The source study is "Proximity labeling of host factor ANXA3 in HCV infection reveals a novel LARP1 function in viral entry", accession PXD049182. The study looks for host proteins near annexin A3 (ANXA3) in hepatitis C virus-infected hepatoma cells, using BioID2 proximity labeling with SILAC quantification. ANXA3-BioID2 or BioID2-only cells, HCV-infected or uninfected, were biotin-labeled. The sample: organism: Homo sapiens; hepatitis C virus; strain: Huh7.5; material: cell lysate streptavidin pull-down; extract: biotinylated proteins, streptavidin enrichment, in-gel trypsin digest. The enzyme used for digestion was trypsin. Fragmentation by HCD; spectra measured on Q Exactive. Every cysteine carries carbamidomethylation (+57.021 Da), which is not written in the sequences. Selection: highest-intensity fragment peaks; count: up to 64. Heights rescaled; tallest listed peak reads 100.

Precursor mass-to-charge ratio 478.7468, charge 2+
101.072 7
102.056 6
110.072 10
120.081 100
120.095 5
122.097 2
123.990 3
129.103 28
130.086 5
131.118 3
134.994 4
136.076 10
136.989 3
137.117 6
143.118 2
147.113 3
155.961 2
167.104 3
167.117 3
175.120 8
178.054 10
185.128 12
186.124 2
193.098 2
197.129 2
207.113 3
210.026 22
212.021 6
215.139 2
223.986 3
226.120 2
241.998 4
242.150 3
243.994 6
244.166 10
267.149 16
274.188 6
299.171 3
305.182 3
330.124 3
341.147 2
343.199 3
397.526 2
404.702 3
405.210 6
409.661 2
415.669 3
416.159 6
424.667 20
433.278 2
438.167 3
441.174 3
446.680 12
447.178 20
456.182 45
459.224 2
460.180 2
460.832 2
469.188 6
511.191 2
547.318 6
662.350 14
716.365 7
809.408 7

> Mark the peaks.
immonium F	120.081
y1-H2O	129.103
y1-NH3	130.086
y1	147.113
y2-H2O	186.124
a2	267.149
y3	305.182
y7^2	405.210
y4	433.278
y5	547.318
y6	662.350
y7	809.408

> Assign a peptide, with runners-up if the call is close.
FFDNKTGK - confident